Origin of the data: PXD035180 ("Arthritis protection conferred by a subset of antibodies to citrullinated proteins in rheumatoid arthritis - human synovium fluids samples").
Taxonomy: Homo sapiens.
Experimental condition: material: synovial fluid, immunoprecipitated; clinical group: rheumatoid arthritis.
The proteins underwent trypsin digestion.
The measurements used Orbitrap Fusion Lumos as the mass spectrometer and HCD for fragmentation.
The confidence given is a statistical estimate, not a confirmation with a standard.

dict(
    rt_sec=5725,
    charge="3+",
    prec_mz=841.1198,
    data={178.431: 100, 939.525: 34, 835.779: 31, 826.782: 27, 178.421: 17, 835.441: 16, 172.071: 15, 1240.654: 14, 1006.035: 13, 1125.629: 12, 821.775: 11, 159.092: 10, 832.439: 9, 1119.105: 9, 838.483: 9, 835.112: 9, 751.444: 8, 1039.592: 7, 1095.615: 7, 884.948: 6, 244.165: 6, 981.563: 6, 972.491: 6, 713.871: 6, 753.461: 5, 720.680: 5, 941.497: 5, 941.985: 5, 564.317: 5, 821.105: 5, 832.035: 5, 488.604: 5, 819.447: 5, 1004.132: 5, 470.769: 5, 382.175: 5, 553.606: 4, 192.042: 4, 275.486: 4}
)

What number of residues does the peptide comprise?
It has 21 residues.

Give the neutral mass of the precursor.
Neutral mass: 2520.338 Da; formula: (m/z − 1.00728) × 3.

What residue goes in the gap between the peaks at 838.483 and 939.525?
A gap of 101.042 fits threonine (T), residue mass 101.048.

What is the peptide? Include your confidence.
[+43.0058]-QLNLKLLDNWDSVTSTFSKLR
Conf.: good

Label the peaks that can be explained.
[(939.525, "y8"), (835.779, "precursor-NH3^3 iso1"), (835.441, "precursor-NH3^3"), (172.071, "b1"), (1240.654, "y11"), (1125.629, "y10"), (159.092, "immonium W"), (1119.105, "y19^2"), (838.483, "y7"), (835.112, "precursor-H2O^3"), (751.444, "y6"), (1095.615, "b9"), (884.948, "y15^2"), (981.563, "b8"), (713.871, "y12^2"), (753.461, "b6"), (941.497, "y16^2"), (382.175, "b3-NH3")]